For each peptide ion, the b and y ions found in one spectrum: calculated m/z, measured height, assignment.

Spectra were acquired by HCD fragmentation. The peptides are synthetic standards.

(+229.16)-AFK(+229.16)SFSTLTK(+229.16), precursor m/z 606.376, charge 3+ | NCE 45
301.207	100	b1
376.276	85	y1
403.270	17	b3++
446.786	26	b4++
448.276	51	b2
477.323	83	y2
520.321	24	b5++
563.837	38	b6++
590.407	35	y3
614.361	28	b7++
670.903	5	b8++
685.426	4	y8++
691.455	29	y4
721.426	5	b9++
758.961	7	y9++
778.487	35	y5
805.534	12	b3
892.566	8	b4
925.556	16	y6
1012.588	26	y7
1039.634	6	b5
1126.666	6	b6
1227.714	4	b7
1340.798	1	b8

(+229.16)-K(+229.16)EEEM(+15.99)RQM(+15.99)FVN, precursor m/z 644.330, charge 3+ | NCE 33
133.061	100	y1
232.129	25	y2
294.218	29	b1++
358.739	71	b2++
379.198	6	y3
423.260	56	b3++
487.782	81	b4++
561.299	27	b5++
587.428	4	b1
703.379	4	b7++
776.897	6	b8++
850.431	13	b9++
899.965	12	b10++
957.428	4	y7

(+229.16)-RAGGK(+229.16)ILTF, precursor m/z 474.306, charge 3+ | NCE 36
166.086	100	y1
193.639	10	b1++
267.134	41	y2
386.271	42	b1
464.808	29	b5++
521.350	60	b6++
571.351	11	b4
577.892	45	b7++
628.416	23	b8++
907.581	4	y6
964.603	4	y7
1035.640	6	y8

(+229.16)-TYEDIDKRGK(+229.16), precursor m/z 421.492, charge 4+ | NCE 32
239.836	7	y4+++
295.203	5	y3++
315.873	22	y6+++
331.218	45	b1
354.215	12	y7+++
359.250	100	y4++
376.276	31	y1
416.764	99	y5++
433.297	10	y2
473.306	38	y6++
494.281	62	b2
530.819	88	y7++
595.341	22	y8++
623.324	21	b3
738.351	37	b4